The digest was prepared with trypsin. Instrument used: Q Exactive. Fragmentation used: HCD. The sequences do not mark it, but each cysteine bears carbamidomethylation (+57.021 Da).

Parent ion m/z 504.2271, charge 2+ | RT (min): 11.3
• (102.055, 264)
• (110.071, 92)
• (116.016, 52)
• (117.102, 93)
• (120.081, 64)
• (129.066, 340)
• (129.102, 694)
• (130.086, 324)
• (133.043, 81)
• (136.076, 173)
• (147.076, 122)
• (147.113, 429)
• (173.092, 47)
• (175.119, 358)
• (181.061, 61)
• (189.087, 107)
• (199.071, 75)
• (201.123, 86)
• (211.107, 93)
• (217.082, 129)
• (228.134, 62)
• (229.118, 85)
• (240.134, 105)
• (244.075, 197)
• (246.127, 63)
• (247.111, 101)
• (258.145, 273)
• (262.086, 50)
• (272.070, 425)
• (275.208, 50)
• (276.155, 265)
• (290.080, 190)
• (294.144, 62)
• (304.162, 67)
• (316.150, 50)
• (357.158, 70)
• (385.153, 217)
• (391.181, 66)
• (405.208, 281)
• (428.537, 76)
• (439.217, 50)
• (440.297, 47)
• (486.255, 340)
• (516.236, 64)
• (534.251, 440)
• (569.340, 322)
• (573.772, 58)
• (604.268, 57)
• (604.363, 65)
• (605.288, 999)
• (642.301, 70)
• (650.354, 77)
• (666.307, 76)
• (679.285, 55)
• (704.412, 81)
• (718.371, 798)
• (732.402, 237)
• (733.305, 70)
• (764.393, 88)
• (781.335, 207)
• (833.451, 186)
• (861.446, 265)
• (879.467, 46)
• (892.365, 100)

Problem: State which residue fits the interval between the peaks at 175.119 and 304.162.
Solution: Between the peaks lies a gap of 129.043, matching glutamate (E), for which the residue mass is 129.043.

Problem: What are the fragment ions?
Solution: y1 = 175.12, y2 = 304.16, y3 = 405.21, y4 = 534.25, y5 = 605.29, y6 = 718.37, b2 = 290.08, y4-18 = 516.24, y5-18^2+ = 294.14, b2-18 = 272.07, b3-18 = 385.15, a1 = 102.06, a2 = 262.09, immonium C(cam) = 133.04

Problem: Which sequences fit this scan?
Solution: ECLAETER [almost certain]
Likely co-fragmented peptide: ARIVEYEK [z=2] - y1 = 147.11, y2 = 276.16, y3 = 439.22, b4 = 440.30, b5 = 569.34, b6 = 732.40, b7 = 861.45